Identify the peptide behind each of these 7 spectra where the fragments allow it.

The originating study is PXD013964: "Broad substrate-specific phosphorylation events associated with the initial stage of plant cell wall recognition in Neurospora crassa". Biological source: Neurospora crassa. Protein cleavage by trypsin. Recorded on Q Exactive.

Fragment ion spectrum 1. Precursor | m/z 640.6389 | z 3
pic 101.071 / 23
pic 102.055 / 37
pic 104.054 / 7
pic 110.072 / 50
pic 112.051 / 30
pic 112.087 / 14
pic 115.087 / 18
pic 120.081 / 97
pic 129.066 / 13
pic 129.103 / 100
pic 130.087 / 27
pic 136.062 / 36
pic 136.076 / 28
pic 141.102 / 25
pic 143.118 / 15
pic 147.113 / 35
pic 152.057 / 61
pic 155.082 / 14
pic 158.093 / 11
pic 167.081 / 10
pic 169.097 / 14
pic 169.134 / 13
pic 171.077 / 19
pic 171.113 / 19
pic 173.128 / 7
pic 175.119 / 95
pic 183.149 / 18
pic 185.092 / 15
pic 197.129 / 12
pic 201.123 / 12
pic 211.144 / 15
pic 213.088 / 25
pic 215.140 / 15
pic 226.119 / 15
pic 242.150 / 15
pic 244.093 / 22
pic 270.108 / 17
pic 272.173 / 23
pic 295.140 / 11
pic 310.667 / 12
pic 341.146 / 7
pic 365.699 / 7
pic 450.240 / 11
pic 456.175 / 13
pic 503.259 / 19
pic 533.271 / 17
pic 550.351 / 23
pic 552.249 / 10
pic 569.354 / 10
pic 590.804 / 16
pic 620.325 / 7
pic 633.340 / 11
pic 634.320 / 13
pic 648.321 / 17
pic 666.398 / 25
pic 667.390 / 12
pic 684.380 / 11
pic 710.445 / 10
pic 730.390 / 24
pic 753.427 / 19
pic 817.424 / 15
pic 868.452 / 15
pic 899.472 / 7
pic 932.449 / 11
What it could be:
* KRS(ph)PVPDGADSPTM(ox)LPR (confidence 90%)
Modifications: phosphorylation on S3 and oxidation on M14; Formula: C77H131N24O29PS; Matched intensity: 26%; Species: Neurospora crassa; Order taken from the database: K1-V5, P6-A9, T13-L15
Fragment ions: 104.054 imm. M, 112.087 imm. R-NH3, 158.093 y1-NH3, 175.119 y1, 272.173 y2, 365.699 y6^2+, 503.259 b10-H3PO4^2+, 550.351 b5-H3PO4, 552.249 b10^2+, 620.325 a5, 633.340 y5, 648.321 b5, 666.398 y6-CH4SO, 730.390 y6, 753.427 y7-CH4SO, 817.424 y7, 868.452 y8-CH4SO, 932.449 y8

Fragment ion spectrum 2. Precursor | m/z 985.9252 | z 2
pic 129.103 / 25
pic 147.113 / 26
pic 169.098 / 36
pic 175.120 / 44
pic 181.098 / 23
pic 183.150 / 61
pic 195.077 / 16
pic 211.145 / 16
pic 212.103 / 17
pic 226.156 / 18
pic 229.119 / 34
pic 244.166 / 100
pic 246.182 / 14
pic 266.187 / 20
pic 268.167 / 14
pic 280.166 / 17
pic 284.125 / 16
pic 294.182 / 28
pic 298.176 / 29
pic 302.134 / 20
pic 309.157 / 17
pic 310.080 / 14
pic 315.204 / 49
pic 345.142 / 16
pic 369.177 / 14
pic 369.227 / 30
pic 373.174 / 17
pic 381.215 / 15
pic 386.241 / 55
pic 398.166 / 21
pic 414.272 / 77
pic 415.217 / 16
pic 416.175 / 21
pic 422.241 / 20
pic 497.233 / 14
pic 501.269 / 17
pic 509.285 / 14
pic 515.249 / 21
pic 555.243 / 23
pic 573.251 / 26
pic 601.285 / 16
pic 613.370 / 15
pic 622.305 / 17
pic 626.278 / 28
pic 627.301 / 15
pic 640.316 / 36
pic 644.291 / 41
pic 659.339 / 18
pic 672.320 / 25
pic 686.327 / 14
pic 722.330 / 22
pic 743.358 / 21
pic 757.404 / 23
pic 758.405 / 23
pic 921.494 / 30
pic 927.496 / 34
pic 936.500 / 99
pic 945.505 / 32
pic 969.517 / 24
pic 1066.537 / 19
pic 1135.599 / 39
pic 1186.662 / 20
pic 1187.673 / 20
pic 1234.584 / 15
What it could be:
* AGT(ph)PISMPS(ph)PMQAQPAVK (confidence 95%)
* AGTPIS(ph)MPS(ph)PMQAQPAVK (confidence 5%)
Positional isomers that this scan does not fully resolve.
Modifications: phosphorylation on T3 and phosphorylation on S9; Formula: C78H133N21O30P2S2; Matched intensity: 19%; Species: Neurospora crassa; Order taken from the database: A1-T3, P4-S9, P10-Q12, A13-Q14, P15-A16
Fragment ions under the best match: 129.103 y1-H2O, 147.113 y1, 212.103 b3-H3PO4, 246.182 y2, 309.157 b4-H3PO4, 310.080 b3, 414.272 y4, 422.241 b5-H3PO4, 613.370 y6, 640.316 b7-H3PO4, 969.517 y9, 1135.599 y11-H3PO4

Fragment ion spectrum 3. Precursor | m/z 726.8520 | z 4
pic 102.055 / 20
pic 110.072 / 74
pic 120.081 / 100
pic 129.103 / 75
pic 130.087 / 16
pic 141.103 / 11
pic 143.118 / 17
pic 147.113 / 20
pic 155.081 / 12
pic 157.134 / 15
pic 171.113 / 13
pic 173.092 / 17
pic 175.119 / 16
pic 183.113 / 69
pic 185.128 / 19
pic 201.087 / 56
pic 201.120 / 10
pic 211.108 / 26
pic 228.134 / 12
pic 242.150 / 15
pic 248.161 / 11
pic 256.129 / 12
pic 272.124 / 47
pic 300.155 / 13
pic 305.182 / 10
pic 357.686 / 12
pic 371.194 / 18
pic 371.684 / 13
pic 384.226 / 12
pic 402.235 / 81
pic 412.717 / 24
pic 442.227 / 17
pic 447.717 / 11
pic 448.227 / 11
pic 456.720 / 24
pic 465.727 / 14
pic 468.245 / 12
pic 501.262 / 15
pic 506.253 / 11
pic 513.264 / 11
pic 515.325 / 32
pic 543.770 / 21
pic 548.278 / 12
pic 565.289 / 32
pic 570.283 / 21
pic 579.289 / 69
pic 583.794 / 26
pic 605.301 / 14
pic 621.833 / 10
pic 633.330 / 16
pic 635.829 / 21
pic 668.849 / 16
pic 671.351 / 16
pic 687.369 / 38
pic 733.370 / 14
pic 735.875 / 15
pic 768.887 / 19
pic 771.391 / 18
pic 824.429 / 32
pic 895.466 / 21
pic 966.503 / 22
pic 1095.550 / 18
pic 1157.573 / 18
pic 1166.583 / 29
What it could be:
* (ac)-S(ph)VKEHHSTVGAIAEAVAEAAHGDLPGTK (confidence 90%)
* (ac)-SVKEHHS(ph)TVGAIAEAVAEAAHGDLPGTK (confidence 5%)
Positional isomers that this scan does not fully resolve.
Modifications: acetylation on the N-terminus and phosphorylation on S1; Formula: C121H195N36O45P; Matched intensity: 75%; Species: Neurospora crassa; Order taken from the database: S1-I12, G22-D23
Fragment ions under the best match: 102.055 imm. E, 110.072 imm. H, 129.103 y1-H2O, 130.087 y1-NH3, 143.118 int AV-CO, 147.113 y1, 155.081 int PG, 157.134 int AI-CO, 171.113 int AV, 173.092 int AE-CO, 185.128 int AI, 201.087 int AE, 211.108 b2-H3PO4, 228.134 int VGA, 242.150 int GAI, 248.161 y2, 256.129 int PGT, 272.124 int AEA, 300.155 int EAV, 305.182 y3, 371.194 int AEAV, 371.684 b6-H3PO4^2+, 384.226 y4-H2O, 402.235 y4, 412.717 y8^2+, 465.727 b8-H3PO4^2+, 468.245 b4-H3PO4, 515.325 y5, 543.770 b10-H3PO4^2+, 548.278 y11^2+, 579.289 b11-H3PO4^2+, 583.794 y12^2+, 605.301 b5-H3PO4, 633.330 y13^2+, 635.829 b12-H3PO4^2+, 668.849 y14^2+, 671.351 b13-H3PO4^2+, 687.369 y7, 733.370 y15^2+, 735.875 b14-H3PO4^2+, 768.887 y16^2+, 771.391 b15-H3PO4^2+, 824.429 y8, 895.466 y9, 966.503 y10, 1095.550 y11, 1157.573 b11-H3PO4, 1166.583 y12

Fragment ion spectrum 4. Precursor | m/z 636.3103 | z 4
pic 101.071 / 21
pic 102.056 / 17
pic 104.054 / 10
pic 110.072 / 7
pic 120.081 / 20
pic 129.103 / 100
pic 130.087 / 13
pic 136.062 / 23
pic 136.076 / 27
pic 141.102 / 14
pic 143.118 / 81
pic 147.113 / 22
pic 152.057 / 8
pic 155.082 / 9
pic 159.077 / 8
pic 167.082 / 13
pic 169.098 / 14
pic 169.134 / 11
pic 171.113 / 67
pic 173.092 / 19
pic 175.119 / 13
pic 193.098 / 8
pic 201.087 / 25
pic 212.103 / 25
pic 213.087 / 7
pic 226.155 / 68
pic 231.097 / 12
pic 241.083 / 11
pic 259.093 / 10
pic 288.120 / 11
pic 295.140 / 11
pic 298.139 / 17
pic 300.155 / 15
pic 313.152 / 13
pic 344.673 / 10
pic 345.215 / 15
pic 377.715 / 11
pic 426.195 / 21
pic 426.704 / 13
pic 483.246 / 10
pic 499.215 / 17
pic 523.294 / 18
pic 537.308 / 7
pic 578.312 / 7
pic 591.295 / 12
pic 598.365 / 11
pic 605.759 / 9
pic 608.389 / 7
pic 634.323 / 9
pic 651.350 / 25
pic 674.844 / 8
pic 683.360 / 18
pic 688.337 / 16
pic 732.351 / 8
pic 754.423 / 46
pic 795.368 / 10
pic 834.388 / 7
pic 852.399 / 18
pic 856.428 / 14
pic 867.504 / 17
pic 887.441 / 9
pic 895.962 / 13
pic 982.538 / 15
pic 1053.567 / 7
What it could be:
* VAEEPKPAEQPNTADLPSRS(ph)PTK (confidence 80%)
* VAEEPKPAEQPNTADLPS(ph)RSPTK (confidence 10%)
Positional isomers that this scan does not fully resolve.
Species: Neurospora crassa
Fragment ions under the best match: 101.071 imm. Q, 102.056 imm. E, 129.103 y1-H2O, 130.087 y1-NH3, 143.118 a2, 147.113 y1, 171.113 b2, 288.120 int TAD, 295.140 int PNT-H2O, 298.139 int PAE, 300.155 b3, 313.152 int PNT, 345.215 y3, 377.715 y7-H3PO4^2+, 426.704 y7^2+, 483.246 y8^2+, 499.215 int PNTAD, 651.350 int PKPAEQ, 683.360 y13-H3PO4^2+, 732.351 y13^2+, 754.423 y7-H3PO4, 834.388 y7-H2O, 852.399 y7, 867.504 y8-H3PO4, 895.962 y17-H3PO4^2+, 982.538 y9-H3PO4, 1053.567 y10-H3PO4

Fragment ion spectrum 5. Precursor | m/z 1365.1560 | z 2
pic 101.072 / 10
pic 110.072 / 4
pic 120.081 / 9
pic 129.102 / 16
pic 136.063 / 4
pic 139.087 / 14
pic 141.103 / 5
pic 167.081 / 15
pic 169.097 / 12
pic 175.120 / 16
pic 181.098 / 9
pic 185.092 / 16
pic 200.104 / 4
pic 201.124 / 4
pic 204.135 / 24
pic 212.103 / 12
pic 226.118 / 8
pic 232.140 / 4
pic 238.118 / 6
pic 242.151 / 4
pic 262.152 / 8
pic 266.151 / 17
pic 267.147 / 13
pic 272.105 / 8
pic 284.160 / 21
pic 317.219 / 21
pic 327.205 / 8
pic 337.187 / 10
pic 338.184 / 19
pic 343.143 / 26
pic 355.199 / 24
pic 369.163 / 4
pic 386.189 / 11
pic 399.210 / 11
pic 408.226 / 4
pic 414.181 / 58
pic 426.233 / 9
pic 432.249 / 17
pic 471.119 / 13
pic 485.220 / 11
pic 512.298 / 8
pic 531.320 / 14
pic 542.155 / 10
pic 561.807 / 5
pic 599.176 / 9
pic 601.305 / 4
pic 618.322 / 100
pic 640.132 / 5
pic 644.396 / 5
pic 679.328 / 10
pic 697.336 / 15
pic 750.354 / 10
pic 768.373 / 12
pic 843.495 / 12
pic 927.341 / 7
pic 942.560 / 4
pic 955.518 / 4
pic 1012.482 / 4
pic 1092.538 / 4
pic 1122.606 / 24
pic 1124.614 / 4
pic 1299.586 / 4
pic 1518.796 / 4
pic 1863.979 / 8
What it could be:
* AAS(ph)MAPSVAPTFSTTDTAVAQIVDIGK (confidence 90%)
* AASMAPS(ph)VAPTFSTTDTAVAQIVDIGK (confidence 10%)
Positional isomers that this scan does not fully resolve.
Modifications: phosphorylation on S3; Formula: C115H190N29O43PS; Matched intensity: 42%; Species: Neurospora crassa; Order taken from the database: A1-A9, P10-F12, S13-A18, A20-Q21, G26-K27
Fragment ions under the best match: 101.072 imm. Q, 120.081 imm. F, 129.102 y1-H2O, 204.135 y2, 212.103 b3-H3PO4, 242.151 int AVA, 266.151 int PSV-H2O, 284.160 int PSV, 317.219 y3, 343.143 b4-H3PO4, 355.199 int APSV, 414.181 b5-H3PO4, 432.249 y4, 531.320 y5, 644.396 y6, 697.336 b8-H3PO4, 768.373 b9-H3PO4, 843.495 y8, 942.560 y9, 1518.796 y15, 1863.979 y18

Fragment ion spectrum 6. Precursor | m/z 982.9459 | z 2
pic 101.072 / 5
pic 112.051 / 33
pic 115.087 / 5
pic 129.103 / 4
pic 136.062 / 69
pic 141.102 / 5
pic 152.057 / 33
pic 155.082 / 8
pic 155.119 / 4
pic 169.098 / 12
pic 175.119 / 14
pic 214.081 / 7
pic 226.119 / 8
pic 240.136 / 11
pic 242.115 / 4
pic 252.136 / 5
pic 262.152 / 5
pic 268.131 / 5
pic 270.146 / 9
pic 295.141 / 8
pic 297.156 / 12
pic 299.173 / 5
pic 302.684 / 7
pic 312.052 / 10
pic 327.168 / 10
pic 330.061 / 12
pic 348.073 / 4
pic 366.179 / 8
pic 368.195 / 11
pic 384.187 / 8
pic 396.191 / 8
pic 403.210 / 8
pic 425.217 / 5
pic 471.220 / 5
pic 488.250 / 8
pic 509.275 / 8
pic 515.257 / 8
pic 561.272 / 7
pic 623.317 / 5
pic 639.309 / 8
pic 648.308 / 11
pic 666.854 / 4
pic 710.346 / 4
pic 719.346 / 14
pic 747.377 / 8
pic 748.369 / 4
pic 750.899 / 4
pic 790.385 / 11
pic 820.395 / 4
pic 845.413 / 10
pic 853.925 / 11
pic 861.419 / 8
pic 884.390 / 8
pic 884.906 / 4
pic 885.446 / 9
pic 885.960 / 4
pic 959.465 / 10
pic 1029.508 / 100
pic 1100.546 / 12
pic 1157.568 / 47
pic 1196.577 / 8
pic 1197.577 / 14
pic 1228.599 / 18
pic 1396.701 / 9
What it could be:
* SGSIS(ph)GPAAGAPAAAASSAGGGGR (confidence 40%)
* SGS(ph)ISGPAAGAPAAAASSAGGGGR (confidence 30%)
* S(ph)GSISGPAAGAPAAAASSAGGGGR (confidence 30%)
Positional isomers that this scan does not fully resolve.
Species: Neurospora crassa
Fragment ions under the best match: 141.102 int PA-CO, 155.082 int GP, 169.098 int PA, 175.119 y1, 214.081 b3-H2O, 226.119 int GPA, 240.136 int PAA, 297.156 int GPAA, 327.168 b4-H2O, 368.195 int PAAGA, 403.210 y5, 471.220 b6-H3PO4, 515.257 y13^2+, 561.272 y7, 639.309 b8-H3PO4, 648.308 y8, 710.346 b9-H3PO4, 719.346 y9, 790.385 y10, 861.419 y11, 1029.508 y13, 1100.546 y14, 1157.568 y15, 1228.599 y16, 1396.701 y18

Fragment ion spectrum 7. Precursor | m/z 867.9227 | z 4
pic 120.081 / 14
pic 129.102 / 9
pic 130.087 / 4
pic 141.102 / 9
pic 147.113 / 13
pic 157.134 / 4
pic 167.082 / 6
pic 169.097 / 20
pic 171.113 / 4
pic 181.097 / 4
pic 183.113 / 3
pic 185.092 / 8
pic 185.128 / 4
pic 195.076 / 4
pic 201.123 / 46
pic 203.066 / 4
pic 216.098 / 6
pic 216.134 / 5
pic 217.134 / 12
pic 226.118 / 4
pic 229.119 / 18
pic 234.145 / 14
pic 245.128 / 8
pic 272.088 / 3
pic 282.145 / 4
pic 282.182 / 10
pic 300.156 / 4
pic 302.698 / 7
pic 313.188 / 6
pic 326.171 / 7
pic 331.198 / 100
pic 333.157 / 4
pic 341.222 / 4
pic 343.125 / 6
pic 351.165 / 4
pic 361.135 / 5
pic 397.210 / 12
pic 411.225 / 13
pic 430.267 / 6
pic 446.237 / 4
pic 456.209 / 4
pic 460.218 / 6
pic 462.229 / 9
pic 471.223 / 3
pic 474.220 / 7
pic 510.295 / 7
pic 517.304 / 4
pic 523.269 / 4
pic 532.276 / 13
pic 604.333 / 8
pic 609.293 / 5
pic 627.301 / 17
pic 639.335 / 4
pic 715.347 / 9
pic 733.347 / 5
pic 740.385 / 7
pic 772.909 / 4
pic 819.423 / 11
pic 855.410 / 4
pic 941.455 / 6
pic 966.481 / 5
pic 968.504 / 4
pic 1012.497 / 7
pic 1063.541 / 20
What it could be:
* DLPALETDLGSGAIDSSALIS(ph)PTTPFSQSSVPSK (confidence 70%)
* DLPALETDLGSGAIDSSALISPTT(ph)PFSQSSVPSK (confidence 10%)
* DLPALETDLGS(ph)GAIDSSALISPTTPFSQSSVPSK (confidence 5%)
Positional isomers that this scan does not fully resolve.
Species: Neurospora crassa
Fragment ions under the best match: 120.081 imm. F, 129.102 y1-H2O, 130.087 y1-NH3, 141.102 int PA-CO, 147.113 y1, 157.134 int AL-CO, 167.082 int PS-H2O, 169.097 int PA, 171.113 int LG, 185.092 int PS, 185.128 int AL, 201.123 a2, 203.066 int DS, 216.098 int SQ, 216.134 y2-H2O, 217.134 int PF-CO, 229.119 b2, 234.145 y2, 245.128 int PF, 282.182 int LPA, 300.156 int AID, 313.188 y3-H2O, 326.171 b3, 331.198 y3, 361.135 int DSSA, 397.210 b4, 411.225 int PALE, 430.267 y4, 460.218 int PFSQ, 510.295 b5, 517.304 y5, 523.269 y10-H2O^2+, 532.276 y10^2+, 604.333 y6, 627.301 int PALETD, 639.335 b6, 740.385 b7, 772.909 y15-H3PO4^2+, 819.423 y8, 855.410 b8, 966.481 y9, 968.504 b9, 1063.541 y10